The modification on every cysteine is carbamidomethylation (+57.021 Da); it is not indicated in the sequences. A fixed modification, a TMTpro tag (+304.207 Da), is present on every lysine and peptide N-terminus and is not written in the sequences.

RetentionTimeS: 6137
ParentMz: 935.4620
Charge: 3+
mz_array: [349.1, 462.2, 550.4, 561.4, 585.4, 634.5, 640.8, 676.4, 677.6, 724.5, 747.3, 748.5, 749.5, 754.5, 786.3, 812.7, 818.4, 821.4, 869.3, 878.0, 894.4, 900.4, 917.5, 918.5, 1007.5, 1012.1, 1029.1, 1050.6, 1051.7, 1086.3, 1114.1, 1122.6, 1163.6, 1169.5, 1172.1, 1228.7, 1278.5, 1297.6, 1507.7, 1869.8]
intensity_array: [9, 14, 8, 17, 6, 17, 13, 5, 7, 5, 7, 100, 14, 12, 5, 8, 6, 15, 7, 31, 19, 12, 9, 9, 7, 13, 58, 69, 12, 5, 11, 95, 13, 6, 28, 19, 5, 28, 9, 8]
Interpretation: TDLNPD(-18.01)NLQGGDDLDPNYVLSSR (fairly high)
Modified residues: dehydration on D6
Molecular formula: C113[13C]7H187N31[15N]2O44
Precursor error: +2.0 ppm
Intensity explained: 83%
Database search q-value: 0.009
Protein match: Creatine kinase B-type (Ckb, Q04447)
Peak labels: 349.1 = y3, 462.2 = y4, 561.4 = y5, 724.5 = y6, 1050.6 = y9, 1163.6 = y10, 1278.5 = y11, 1507.7 = y14, 754.5 = y14 2+, 818.4 = y15 2+, 1029.1 = y19 2+, 1086.3 = y20 2+, 634.5 = b3, 748.5 = b4, 1169.5 = b8, 585.4 = b8 2+, 1297.6 = b9, 878.0 = b14 2+, 1869.8 = b15, 1122.6 = b18 2+, 1172.1 = b19 2+, 1228.7 = b20 2+, 917.5 = y8-H2O, 821.4 = b13 2+ or y7-NH3, 749.5 = b4 iso1, 1051.7 = y9 iso1

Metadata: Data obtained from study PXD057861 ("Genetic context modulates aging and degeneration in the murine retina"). Species sampled: Mus musculus. Sample details: material: retina; mixed conditions: nine mouse strains at 4, 12 and 18 months, both sexes, plus pooled carrier channel. Proteolysis was carried out with trypsin. MS/MS on Orbitrap Eclipse, fragmentation by CID. Fragment masses are of low resolution, good to about 0.5 m/z.